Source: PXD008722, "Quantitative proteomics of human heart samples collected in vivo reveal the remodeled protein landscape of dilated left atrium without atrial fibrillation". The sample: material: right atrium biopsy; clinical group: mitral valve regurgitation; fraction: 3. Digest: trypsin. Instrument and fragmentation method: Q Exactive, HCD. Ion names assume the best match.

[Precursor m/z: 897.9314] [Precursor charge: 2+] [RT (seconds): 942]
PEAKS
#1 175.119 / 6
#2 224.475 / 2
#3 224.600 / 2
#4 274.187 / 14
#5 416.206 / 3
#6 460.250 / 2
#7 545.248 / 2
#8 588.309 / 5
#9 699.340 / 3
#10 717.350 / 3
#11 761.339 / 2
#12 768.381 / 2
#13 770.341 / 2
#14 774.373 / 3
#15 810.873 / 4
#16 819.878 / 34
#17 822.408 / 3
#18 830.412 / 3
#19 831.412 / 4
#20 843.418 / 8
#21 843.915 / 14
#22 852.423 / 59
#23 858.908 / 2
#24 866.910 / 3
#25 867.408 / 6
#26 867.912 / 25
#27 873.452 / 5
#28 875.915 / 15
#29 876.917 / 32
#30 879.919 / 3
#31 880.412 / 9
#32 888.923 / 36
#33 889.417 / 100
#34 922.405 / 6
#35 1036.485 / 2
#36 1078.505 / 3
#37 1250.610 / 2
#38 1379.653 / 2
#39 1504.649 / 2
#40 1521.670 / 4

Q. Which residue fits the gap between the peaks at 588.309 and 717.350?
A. A residue mass of 129.043, that of glutamate (E), matches the observed gap of 129.041.

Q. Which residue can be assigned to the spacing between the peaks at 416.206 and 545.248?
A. For a gap of 129.042, the match is glutamate (E), with residue mass 129.043.

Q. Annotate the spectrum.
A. precursor-NH3^2+ 889.417 | precursor-H2O^2+ 888.923 | y2 274.187 | y1 175.119 | b7 922.405 | y5 588.309 | y7 873.452 | b12 1521.670 | b13^2+ 810.873 | b3 416.206 | y6 717.350 | b8 1078.505 | y6-H2O 699.340 | b12^2+ 761.339 | y12^2+ 768.381 | b4 545.248 | b12-NH3 1504.649 | y11 1379.653 | y4 460.250 | y10 1250.610

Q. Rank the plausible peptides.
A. {"VC(cam)REFTEREQGEVR": "secure"}

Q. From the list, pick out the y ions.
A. y1, y2, y4, y5, y6, y7, y10, y11 and y12.

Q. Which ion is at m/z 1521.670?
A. m/z 1521.670, ion b12, the first 12 residues (VCREFTEREQGE), charge 1+.